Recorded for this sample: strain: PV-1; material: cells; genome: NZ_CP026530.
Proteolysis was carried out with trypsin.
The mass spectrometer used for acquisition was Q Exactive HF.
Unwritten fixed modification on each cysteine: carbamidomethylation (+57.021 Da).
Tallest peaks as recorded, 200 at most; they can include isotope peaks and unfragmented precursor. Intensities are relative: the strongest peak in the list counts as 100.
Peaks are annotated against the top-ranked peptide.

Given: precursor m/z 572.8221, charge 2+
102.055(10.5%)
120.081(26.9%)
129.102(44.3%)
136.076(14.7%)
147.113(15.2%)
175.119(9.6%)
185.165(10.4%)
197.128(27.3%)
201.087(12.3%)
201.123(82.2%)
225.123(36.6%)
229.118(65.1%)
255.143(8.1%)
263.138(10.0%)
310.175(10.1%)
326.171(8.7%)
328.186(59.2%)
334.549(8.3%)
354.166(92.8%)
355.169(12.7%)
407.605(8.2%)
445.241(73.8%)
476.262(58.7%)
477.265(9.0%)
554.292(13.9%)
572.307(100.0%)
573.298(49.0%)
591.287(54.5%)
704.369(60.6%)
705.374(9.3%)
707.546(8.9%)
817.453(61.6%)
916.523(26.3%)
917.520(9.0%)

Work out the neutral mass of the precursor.
Taking the proton mass 1.00728 off the m/z and then multiplying by 2 gives 1143.630 Da.

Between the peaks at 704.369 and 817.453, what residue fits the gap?
The separation is 113.084, consistent with leucine or isoleucine (L/I) at residue mass 113.084.

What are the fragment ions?
y1+ +R at 175.119 | y4+ +GFP at 476.262 | y5+ +D at 591.287 | y6+ +I at 704.369 | y7+ +L at 817.453 | y8+ +V at 916.523 | b2+ +DI at 229.118 | b3+ +V at 328.186 | y2-NH3+ at 255.143 | b3-H2O+ at 310.175 | a2+ at 201.123 | F immonium at 120.081 | y4+ isotope at 477.265 | y6+ isotope at 705.374 | y8+ isotope at 917.520

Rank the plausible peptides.
DIVLIDGFPR (confidence 0.99)

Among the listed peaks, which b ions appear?
b2 and b3.

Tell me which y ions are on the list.
y1, y4, y5, y6, y7 and y8.

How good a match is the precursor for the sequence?
Theoretical m/z 572.8217; mass error +0.7 ppm.

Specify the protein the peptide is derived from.
Adenylate kinase (adk, B9L9Y8, Nautilia profundicola), residues 82 to 91.